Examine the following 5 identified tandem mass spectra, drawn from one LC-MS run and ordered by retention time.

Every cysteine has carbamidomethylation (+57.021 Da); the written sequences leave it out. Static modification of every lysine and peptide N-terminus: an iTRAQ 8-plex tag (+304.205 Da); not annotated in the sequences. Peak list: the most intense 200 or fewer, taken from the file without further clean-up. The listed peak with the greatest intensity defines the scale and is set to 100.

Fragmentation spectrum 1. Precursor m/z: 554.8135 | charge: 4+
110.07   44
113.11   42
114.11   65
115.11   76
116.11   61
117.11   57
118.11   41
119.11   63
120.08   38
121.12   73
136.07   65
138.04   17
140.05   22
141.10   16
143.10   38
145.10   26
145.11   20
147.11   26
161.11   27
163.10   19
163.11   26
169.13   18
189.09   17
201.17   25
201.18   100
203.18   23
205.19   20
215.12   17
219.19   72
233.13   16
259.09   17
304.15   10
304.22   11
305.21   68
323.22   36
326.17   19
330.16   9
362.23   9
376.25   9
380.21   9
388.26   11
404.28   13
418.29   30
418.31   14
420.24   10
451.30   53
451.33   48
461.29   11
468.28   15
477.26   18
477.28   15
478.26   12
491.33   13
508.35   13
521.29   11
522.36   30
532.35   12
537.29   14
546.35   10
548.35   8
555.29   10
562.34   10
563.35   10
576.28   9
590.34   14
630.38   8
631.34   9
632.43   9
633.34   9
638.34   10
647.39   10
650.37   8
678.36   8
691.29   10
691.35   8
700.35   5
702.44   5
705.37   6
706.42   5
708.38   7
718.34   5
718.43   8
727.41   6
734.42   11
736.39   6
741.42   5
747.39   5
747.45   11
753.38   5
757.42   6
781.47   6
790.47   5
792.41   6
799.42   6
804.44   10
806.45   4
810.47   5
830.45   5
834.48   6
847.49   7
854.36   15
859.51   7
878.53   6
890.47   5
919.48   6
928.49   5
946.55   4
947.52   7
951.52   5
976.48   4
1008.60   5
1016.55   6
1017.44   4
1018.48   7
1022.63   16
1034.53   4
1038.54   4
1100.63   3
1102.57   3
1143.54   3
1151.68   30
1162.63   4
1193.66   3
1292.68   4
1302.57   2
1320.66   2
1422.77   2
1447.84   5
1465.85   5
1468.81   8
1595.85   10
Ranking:
1) GDLKEVSEEVAK	90%
Theoretical neutral mass: 2215.2828 Da
Peak identities:
m/z 113.11: reporter
m/z 114.11: reporter
m/z 115.11: reporter
m/z 116.11: reporter
m/z 117.11: reporter
m/z 118.11: reporter
m/z 119.11: reporter
m/z 121.12: reporter
m/z 305.21: tag ion
m/z 362.23: b1
m/z 477.26: b2
m/z 562.34: a3
m/z 590.34: b3
m/z 1022.63: b4
m/z 1151.68: b5
m/z 1595.85: b9

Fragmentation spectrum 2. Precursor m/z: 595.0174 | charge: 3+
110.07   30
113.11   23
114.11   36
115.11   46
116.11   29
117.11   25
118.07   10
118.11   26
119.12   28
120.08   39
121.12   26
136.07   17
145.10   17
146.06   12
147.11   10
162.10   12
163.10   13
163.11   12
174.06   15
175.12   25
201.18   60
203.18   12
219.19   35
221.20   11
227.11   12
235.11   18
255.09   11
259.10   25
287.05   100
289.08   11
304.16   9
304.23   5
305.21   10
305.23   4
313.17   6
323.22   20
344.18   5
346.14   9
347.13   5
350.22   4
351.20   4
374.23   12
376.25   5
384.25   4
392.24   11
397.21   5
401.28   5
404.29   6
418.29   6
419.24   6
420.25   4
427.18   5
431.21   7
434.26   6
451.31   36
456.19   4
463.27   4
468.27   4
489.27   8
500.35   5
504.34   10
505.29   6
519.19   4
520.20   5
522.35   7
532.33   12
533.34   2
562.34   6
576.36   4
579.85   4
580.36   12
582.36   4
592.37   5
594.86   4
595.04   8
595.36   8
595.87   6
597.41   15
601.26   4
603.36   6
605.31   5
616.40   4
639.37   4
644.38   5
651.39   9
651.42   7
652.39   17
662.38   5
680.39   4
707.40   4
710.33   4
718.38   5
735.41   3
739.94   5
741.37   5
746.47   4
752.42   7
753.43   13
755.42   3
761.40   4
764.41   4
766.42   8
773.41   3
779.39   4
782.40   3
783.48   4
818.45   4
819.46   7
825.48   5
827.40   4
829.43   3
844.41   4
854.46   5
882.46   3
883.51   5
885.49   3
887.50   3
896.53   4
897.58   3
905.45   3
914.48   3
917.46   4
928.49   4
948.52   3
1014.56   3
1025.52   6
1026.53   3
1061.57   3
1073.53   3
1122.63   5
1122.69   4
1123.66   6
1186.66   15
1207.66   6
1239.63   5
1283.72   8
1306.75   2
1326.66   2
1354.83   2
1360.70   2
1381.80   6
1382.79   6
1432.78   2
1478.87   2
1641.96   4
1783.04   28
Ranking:
1) SLRPELGEPVILR	90%
Theoretical neutral mass: 1782.0670 Da
Peak identities:
m/z 113.11: reporter
m/z 114.11: reporter
m/z 115.11: reporter
m/z 116.11: reporter
m/z 117.11: reporter
m/z 118.11: reporter
m/z 119.12: reporter
m/z 121.12: reporter
m/z 175.12: y1
m/z 384.25: y3-NH3
m/z 392.24: b1
m/z 401.28: y3
m/z 500.35: y4
m/z 597.41: y5
m/z 739.94: b11-NH3(2+)
m/z 783.48: y7
m/z 896.53: y8
m/z 1122.63: y10
m/z 1186.66: b8
m/z 1283.72: b9
m/z 1382.79: b10
m/z 1478.87: b11-NH3

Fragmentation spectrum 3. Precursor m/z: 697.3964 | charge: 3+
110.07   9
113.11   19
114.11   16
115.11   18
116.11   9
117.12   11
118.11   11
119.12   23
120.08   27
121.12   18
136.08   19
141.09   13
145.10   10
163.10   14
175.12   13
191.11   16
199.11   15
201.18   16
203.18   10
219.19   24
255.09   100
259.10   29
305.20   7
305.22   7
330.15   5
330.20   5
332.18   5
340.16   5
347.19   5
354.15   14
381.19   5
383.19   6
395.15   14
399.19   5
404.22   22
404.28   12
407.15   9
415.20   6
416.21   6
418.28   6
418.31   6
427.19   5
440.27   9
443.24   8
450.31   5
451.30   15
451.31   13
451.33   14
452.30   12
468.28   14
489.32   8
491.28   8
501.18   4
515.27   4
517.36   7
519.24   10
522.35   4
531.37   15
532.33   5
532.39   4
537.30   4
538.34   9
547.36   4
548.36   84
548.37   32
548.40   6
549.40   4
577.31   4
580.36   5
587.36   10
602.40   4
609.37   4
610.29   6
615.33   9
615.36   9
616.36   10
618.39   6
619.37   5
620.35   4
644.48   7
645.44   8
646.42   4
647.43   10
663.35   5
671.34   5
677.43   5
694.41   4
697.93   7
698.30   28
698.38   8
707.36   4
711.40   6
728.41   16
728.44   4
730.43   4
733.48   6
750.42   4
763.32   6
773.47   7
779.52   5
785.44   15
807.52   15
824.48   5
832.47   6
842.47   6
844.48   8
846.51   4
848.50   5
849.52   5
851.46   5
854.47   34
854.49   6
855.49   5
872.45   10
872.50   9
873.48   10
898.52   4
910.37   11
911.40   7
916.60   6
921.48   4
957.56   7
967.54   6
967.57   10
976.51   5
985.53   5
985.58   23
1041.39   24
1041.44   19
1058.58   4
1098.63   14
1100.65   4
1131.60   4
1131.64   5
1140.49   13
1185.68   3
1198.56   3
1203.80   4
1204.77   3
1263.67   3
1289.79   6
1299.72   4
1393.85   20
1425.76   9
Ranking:
1) YFIGSLLSGGGSVPK	99%
Theoretical neutral mass: 2089.2033 Da
Peak identities:
m/z 113.11: reporter
m/z 114.11: reporter
m/z 115.11: reporter
m/z 116.11: reporter
m/z 117.12: reporter
m/z 118.11: reporter
m/z 119.12: reporter
m/z 121.12: reporter
m/z 136.08: Y immonium
m/z 451.31: y1
m/z 468.28: b1
m/z 548.37: y2
m/z 587.36: a2
m/z 615.33: b2
m/z 647.43: y3
m/z 728.41: b3
m/z 773.47: y5-H2O
m/z 785.44: b4
m/z 844.48: a5
m/z 848.50: y6
m/z 854.47: b5-H2O
m/z 872.50: b5
m/z 967.57: b6-H2O
m/z 985.58: b6
m/z 1098.63: b7
m/z 1185.68: b8
m/z 1299.72: b10
m/z 1425.76: b12-H2O

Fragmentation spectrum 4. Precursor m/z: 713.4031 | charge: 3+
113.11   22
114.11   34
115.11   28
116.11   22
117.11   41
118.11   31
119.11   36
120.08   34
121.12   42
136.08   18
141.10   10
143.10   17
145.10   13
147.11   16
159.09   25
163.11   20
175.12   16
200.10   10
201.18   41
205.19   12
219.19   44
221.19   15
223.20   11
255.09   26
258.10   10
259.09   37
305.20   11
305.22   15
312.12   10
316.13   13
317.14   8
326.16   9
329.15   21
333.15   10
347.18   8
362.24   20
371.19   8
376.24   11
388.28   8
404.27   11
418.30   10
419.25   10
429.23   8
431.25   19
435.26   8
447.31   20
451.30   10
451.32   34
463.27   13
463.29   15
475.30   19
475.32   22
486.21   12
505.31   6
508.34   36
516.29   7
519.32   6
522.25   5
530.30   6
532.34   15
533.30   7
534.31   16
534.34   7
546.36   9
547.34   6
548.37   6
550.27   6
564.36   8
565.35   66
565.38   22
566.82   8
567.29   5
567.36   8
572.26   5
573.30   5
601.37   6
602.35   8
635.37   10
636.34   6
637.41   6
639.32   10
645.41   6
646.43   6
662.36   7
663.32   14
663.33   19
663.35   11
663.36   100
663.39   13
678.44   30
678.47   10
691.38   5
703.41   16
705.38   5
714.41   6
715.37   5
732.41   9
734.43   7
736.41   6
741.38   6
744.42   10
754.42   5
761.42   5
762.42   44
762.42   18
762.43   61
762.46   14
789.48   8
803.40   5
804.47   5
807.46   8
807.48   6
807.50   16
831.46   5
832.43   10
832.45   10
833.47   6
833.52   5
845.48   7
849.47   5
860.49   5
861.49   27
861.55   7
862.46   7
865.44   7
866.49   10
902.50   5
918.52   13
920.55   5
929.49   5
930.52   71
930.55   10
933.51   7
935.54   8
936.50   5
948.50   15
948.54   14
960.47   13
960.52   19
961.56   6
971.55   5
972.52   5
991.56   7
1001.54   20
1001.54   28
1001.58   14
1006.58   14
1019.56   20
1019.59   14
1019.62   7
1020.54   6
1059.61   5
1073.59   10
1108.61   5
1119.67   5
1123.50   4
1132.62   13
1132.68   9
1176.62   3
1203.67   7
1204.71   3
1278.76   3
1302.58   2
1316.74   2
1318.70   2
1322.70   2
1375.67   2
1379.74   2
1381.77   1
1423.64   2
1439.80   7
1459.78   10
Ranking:
1) ALEMRNLAAEKQR	90%
Theoretical neutral mass: 2137.2251 Da
Peak identities:
m/z 113.11: reporter
m/z 114.11: reporter
m/z 115.11: reporter
m/z 116.11: reporter
m/z 117.11: reporter
m/z 118.11: reporter
m/z 119.11: reporter
m/z 121.12: reporter
m/z 175.12: y1
m/z 376.24: b1
m/z 566.82: b7(2+)
m/z 918.52: b11(2+)
m/z 935.54: y5
m/z 1001.54: b6-H2O
m/z 1006.58: y6
m/z 1019.56: b6
m/z 1119.67: y7
m/z 1132.62: b7
m/z 1203.67: b8

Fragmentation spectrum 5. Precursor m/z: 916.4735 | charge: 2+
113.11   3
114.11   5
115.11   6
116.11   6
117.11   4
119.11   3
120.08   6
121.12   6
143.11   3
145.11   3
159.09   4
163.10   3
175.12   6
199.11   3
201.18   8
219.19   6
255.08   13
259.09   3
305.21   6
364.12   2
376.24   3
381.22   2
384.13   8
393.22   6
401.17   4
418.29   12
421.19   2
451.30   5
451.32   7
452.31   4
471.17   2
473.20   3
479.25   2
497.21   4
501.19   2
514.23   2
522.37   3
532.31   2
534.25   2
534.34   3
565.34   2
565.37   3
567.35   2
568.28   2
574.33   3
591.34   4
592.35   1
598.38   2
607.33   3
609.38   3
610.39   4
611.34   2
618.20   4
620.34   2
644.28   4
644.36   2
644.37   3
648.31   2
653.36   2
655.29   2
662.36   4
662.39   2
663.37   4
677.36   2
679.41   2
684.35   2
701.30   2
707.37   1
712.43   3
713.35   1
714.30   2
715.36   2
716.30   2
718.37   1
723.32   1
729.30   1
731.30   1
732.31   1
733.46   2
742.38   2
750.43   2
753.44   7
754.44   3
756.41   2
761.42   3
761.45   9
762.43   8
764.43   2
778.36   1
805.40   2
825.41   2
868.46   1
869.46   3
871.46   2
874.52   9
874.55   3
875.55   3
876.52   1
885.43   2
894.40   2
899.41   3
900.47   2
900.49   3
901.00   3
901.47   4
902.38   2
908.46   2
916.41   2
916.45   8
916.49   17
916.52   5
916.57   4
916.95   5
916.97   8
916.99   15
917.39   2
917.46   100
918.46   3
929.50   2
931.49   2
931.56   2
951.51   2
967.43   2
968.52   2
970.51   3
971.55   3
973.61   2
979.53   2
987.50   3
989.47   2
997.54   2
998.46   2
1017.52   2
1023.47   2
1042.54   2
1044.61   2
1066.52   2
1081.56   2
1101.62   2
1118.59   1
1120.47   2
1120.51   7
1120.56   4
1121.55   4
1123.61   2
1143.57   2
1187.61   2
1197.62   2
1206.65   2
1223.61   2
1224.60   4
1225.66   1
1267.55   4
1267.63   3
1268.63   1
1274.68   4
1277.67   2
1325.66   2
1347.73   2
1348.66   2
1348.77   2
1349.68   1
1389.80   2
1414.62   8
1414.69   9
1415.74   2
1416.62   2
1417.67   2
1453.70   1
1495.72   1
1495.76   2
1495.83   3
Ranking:
1) IFFPEASEVDFAR	90%
Theoretical neutral mass: 1830.9459 Da
Peak identities:
m/z 113.11: reporter
m/z 114.11: reporter
m/z 115.11: reporter
m/z 116.11: reporter
m/z 117.11: reporter
m/z 119.11: reporter
m/z 121.12: reporter
m/z 175.12: y1
m/z 305.21: tag ion
m/z 393.22: y3
m/z 418.29: b1
m/z 565.37: b2
m/z 607.33: y5
m/z 712.43: b3
m/z 1023.47: y9
m/z 1120.51: y10
m/z 1414.69: y12
Likely also present: AGASAVLVADDIDENLITM[Oxidation]DTPEEDGSSAK/4 at m/z 915.46, with y3 609.38, y5 753.44, y6 868.46, b7 874.52, b11 1274.68

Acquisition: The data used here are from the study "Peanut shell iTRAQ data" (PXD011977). The sample comes from Arachis hypogaea. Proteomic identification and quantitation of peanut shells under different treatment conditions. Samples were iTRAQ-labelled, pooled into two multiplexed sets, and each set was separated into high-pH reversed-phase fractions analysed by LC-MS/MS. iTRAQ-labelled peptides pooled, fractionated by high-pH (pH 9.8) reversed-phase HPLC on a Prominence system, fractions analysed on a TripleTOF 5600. Recorded for this sample: run type: fraction series; material: shell; extract: high-pH reversed-phase peptide fraction; itraq channels: mixed treatment conditions. Digested with trypsin. Note that the instrument was TripleTOF 5600.